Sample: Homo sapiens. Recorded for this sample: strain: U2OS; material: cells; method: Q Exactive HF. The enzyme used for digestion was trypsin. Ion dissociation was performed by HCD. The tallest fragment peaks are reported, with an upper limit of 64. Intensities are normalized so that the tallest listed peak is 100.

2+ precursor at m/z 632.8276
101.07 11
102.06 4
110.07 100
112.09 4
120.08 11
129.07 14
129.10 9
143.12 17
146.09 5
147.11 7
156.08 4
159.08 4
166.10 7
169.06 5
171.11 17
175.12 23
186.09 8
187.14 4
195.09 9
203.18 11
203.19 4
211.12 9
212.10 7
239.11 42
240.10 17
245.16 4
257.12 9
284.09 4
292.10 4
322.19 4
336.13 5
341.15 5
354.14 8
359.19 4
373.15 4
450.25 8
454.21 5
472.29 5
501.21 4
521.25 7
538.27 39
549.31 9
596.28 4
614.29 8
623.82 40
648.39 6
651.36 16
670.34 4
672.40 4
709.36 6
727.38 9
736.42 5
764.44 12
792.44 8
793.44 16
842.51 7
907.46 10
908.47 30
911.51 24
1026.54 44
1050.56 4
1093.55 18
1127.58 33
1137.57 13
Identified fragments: {"y1": 175.12, "y4": 538.27, "y5": 651.36, "y6": 764.44, "y7": 911.51, "y8": 1026.54, "y9": 1127.58, "b2": 239.11, "b3": 354.14, "b4": 501.21, "b5": 614.29, "b6": 727.38, "y4-NH3": 521.25, "b3-H2O": 336.13, "b5-H2O": 596.28, "b6-H2O": 709.36, "a2": 211.12, "prec-H2O²⁺": 623.82, "Imm-E": 102.06, "Imm-H": 110.07, "Imm-R-NH3": 112.09, "Imm-F": 120.08}
Best hit: HTDFLLPHER
Certainty: very strong
Molecular formula: C57H85N17O16 | Backbone bonds with an ion: 7 of 9 | From protein: Zinc finger protein 318 (ZNF318, Q5VUA4) | Precursor neutral mass: 1263.641 Da